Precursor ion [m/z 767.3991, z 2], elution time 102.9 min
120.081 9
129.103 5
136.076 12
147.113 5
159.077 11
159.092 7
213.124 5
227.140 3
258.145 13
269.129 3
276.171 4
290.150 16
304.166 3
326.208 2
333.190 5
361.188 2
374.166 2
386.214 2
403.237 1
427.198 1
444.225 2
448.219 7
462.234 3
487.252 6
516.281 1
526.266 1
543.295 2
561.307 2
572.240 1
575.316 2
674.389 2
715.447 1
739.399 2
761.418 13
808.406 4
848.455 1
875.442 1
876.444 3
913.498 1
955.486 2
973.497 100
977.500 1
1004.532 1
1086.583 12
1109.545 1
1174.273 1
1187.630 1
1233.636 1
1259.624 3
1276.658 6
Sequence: SAVW[+3.9949]LPDSVLEASR (confidence 0.90)
Modifications: oxidation to kynurenine on W4; Molecular formula: C67H108N18O23; Monoisotopic mass: 1532.7835 Da; Mass error: +0.1 ppm; Backbone bonds with an ion: 10 of 13; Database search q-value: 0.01; Protein: DNA topoisomerase 3-alpha (TOP3A, Q13472); Location: 687-700; Stretches of unproven order: S1-A2, A12-R14
Assignments: 159.077 [b2]; 159.092 [immonium W]; 258.145 [b3]; 276.171 [int(W[+3.9949]L-CO)]; 290.150 [int(VW[+3.9949])]; 304.166 [int(W[+3.9949]L)]; 333.190 [y3]; 361.188 [int(AVW[+3.9949])]; 403.237 [int(VW[+3.9949]L)]; 444.225 [y4-H2O]; 448.219 [b4]; 462.234 [y4]; 487.252 [y9++]; 543.295 [b5-H2O]; 561.307 [b5]; 575.316 [y5]; 674.389 [y6]; 761.418 [y7]; 876.444 [y8]; 955.486 [y9-H2O]; 973.497 [y9]; 1086.583 [y10]; 1259.624 [y11-NH3]; 1276.658 [y11]

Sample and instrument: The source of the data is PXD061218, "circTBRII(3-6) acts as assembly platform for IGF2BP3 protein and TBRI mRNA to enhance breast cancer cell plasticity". Organism of origin: Homo sapiens. Sample details: strain: MDA-MB-231; material: cell lysate; extract: RNA pull-down with biotinylated antisense probe, on-bead tryptic digest. Digest: trypsin. Instrument and fragmentation method: Orbitrap Exploris 480, HCD.